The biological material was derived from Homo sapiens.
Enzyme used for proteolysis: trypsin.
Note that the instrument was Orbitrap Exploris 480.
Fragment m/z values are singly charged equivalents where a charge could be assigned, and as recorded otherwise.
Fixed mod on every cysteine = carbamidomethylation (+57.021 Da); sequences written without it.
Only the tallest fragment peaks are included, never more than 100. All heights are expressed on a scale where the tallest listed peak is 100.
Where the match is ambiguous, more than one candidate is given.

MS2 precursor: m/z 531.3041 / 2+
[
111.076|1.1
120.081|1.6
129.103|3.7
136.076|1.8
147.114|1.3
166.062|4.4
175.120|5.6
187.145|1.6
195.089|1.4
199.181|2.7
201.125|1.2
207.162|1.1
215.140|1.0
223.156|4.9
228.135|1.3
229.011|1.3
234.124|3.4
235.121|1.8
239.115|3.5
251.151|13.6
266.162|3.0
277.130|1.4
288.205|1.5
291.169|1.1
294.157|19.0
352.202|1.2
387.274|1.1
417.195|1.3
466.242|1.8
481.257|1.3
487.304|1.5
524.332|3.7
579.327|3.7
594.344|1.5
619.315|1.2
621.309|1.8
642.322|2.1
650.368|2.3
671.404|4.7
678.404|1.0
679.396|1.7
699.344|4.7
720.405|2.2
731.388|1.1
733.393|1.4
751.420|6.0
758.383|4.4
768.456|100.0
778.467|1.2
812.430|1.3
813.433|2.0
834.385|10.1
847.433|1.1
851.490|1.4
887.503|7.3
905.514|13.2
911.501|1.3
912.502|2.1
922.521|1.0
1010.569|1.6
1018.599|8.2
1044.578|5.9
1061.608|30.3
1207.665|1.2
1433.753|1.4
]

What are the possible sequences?
(+43.01)-LHPFHVIR
Match confidence: 85%
Alternatives: none found

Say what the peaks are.
mz,ion
120.08,imm. F
129.10,a1
175.12,y1
235.12,internal HP
266.16,a2
288.21,y2
294.16,b2
387.27,y3
481.26,internal PFHV
524.33,y4
594.34,internal PFHVI
671.40,y5
768.46,y6
887.50,b7
905.51,y7
1061.61,prec

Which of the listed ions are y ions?
y1, y2, y3, y4, y5, y6 and y7.

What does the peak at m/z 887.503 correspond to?
For m/z 887.503, the assignment is b7: the first 7 residues (LHPFHVI), charge 1+.

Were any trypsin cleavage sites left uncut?
There are none.